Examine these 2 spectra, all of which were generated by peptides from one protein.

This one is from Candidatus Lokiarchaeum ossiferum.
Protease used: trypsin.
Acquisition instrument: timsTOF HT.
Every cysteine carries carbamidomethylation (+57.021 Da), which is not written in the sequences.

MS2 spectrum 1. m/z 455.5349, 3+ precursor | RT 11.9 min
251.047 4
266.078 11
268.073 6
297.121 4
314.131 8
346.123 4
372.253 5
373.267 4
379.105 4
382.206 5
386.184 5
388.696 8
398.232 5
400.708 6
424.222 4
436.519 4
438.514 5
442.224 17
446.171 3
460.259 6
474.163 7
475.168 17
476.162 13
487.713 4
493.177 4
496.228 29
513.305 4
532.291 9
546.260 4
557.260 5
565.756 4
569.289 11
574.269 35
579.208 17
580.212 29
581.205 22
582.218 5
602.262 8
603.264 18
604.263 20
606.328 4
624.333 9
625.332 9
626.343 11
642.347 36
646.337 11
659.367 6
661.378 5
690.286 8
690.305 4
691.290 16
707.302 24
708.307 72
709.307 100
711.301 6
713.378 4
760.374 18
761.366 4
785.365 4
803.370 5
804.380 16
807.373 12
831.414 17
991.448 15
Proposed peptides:
* GCGVCANNCPKK	very high
Marked peaks: 487.713 = y8-NH3^2+ | 496.228 = y8^2+ | 532.291 = y4 | 565.756 = y10-NH3^2+ | 574.269 = y10^2+ | 646.337 = y5 | 760.374 = y6 | 831.414 = y7 | 991.448 = y8

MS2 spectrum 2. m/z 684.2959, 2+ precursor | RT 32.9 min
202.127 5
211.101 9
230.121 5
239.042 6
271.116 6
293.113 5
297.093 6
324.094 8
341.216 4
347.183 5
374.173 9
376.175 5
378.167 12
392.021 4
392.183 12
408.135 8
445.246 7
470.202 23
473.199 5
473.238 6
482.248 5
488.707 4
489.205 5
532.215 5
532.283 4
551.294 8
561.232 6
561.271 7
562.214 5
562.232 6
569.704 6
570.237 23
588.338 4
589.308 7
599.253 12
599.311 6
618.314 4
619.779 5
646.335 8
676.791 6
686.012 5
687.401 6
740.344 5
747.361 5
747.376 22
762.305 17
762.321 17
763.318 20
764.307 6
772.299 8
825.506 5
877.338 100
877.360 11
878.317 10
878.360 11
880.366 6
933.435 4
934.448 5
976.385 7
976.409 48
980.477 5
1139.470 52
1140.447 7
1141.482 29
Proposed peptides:
* EVYVDYEYCK	very high
Marked peaks: 293.113 = internal YE | 374.173 = b3-H2O | 378.167 = internal YVD | 392.183 = b3 | 470.202 = y3 | 473.238 = b4-H2O | 488.707 = y7^2+ | 489.205 = y7^2+ iso1 | 561.232 = y8-H2O^2+ | 570.237 = y8^2+ | 599.253 = y4 | 619.779 = y9^2+ | 762.305 = y5 | 877.338 = y6 | 880.366 = b7-H2O | 976.409 = y7 | 1139.470 = y8

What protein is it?
Ion-translocating oxidoreductase complex subunit B (NEF87_002420, A0ABY6HRK4).

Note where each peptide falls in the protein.
EVYVDYEYCK (82-91), GCGVCANNCPKK (92-103).

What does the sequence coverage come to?
22 out of 112 residues (20%).